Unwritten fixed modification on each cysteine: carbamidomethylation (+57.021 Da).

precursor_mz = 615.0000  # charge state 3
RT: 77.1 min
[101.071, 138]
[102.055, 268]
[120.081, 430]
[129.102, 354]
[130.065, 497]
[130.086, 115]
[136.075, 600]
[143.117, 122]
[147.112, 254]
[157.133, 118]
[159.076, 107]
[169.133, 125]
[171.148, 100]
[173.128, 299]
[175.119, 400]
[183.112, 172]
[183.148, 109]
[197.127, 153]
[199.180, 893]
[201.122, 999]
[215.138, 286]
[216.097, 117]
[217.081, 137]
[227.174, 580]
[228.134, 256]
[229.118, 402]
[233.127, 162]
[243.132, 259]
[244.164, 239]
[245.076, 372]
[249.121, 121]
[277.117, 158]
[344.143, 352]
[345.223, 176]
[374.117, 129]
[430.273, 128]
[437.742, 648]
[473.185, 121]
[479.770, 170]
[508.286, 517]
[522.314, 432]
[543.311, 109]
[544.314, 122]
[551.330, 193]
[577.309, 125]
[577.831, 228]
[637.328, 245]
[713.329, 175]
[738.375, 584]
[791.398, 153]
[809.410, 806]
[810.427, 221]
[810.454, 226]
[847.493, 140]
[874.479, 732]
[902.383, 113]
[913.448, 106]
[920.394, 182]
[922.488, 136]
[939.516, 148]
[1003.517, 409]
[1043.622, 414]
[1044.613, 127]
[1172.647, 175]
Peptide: VEDEVVEPVTNIKFPK
Conf.: confident, 99%
Calculated monoisotopic mass: 1841.9775 Da; Intensity explained: 27%; Bond coverage: 7 of 15; Neutral mass: 1841.978 Da
Annotation:
[101.071, 138] = ?
[102.055, 268] = E immonium
[120.081, 430] = F immonium
[129.102, 354] = y1-H2O
[130.065, 497] = ?
[130.086, 115] = y1-NH3
[136.075, 600] = ?
[143.117, 122] = ?
[147.112, 254] = y1
[157.133, 118] = ?
[159.076, 107] = ?
[169.133, 125] = ?
[171.148, 100] = ?
[173.128, 299] = ?
[175.119, 400] = ?
[183.112, 172] = ?
[183.148, 109] = ?
[197.127, 153] = ?
[199.180, 893] = ?
[201.122, 999] = a2
[215.138, 286] = ?
[216.097, 117] = ?
[217.081, 137] = ?
[227.174, 580] = ?
[228.134, 256] = ?
[229.118, 402] = b2
[233.127, 162] = ?
[243.132, 259] = ?
[244.164, 239] = y2
[245.076, 372] = ?
[249.121, 121] = ?
[277.117, 158] = ?
[344.143, 352] = b3
[345.223, 176] = ?
[374.117, 129] = int EDE
[430.273, 128] = ?
[437.742, 648] = ?
[473.185, 121] = b4
[479.770, 170] = ?
[508.286, 517] = ?
[522.314, 432] = y9(2+)
[543.311, 109] = ?
[544.314, 122] = ?
[551.330, 193] = ?
[577.309, 125] = ?
[577.831, 228] = y10-H2O(2+)
[637.328, 245] = ?
[713.329, 175] = ?
[738.375, 584] = ?
[791.398, 153] = ?
[809.410, 806] = ?
[810.427, 221] = ?
[810.454, 226] = ?
[847.493, 140] = y7
[874.479, 732] = ?
[902.383, 113] = ?
[913.448, 106] = ?
[920.394, 182] = ?
[922.488, 136] = ?
[939.516, 148] = ?
[1003.517, 409] = ?
[1043.622, 414] = y9
[1044.613, 127] = ?
[1172.647, 175] = ?
Probably co-isolated: LNTDESPYIATEYGIR/3 at m/z 614.64, with y1 175.119, b2 228.134, y3 345.223, y4 508.286, y5 637.328, y6 738.375, y7 809.410, b8 920.394

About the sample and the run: Source organism: Marchantia polymorpha. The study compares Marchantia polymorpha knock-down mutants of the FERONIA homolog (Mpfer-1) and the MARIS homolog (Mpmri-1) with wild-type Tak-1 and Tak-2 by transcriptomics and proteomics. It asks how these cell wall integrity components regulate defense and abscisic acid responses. Recorded for this sample: run type: fraction series; material: thallus with rhizoids; pooled conditions: Tak-1, Tak-2, Mpfer-1, Mpmri-1; extract: strong cation exchange fractionation; fraction: SCX fraction 6. Proteins were proteolysed with trypsin. Fragmentation was carried out by HCD, with Q Exactive Plus as the instrument.